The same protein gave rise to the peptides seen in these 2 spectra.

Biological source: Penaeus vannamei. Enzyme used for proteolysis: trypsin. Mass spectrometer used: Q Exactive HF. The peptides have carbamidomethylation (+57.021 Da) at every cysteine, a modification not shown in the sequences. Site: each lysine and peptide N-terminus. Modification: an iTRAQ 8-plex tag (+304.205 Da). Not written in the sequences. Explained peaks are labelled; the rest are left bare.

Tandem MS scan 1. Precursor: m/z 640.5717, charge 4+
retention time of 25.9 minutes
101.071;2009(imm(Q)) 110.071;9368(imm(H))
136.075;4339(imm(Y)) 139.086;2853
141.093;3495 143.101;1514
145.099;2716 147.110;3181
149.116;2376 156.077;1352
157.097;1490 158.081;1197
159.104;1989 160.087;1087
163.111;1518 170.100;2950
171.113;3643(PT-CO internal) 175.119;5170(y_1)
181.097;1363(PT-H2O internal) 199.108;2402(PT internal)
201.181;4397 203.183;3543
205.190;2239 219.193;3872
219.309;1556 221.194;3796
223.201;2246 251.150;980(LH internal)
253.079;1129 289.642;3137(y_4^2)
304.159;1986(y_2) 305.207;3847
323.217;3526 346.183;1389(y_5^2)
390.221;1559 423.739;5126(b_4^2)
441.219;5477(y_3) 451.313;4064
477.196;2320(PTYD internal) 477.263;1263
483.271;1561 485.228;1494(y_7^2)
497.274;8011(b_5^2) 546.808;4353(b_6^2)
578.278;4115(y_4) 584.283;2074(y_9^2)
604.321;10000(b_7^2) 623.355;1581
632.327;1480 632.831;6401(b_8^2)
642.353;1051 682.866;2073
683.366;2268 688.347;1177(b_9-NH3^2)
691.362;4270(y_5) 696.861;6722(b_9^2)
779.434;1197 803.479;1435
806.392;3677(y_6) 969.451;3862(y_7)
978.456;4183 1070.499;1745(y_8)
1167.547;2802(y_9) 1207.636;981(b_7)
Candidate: RQQEFVDGQPTYDLHHER
Confidence: very strong, 99%
Could also be: none

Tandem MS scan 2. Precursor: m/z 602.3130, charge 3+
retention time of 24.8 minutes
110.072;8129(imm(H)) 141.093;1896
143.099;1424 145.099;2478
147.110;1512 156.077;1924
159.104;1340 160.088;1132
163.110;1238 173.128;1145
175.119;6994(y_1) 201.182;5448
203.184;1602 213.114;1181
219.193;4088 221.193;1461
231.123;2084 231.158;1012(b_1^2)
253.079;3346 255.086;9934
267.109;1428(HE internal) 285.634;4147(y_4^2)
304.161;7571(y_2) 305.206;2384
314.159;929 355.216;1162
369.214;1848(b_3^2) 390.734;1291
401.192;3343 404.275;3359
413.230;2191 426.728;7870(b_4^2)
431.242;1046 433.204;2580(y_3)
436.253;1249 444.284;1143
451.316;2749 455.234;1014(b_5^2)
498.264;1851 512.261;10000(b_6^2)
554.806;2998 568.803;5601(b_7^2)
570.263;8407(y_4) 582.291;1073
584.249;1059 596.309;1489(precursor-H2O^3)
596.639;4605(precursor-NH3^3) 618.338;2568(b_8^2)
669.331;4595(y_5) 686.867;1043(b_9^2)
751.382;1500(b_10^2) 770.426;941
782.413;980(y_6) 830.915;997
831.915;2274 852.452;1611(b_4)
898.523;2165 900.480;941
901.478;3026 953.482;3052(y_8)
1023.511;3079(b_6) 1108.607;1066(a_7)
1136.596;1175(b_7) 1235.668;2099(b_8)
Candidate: RFEDGNLVHEER
Confidence: very strong, 99%
Could also be: none

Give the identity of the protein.
EGF-like domain-containing protein (C7M84_016832, A0A3R7QEV9).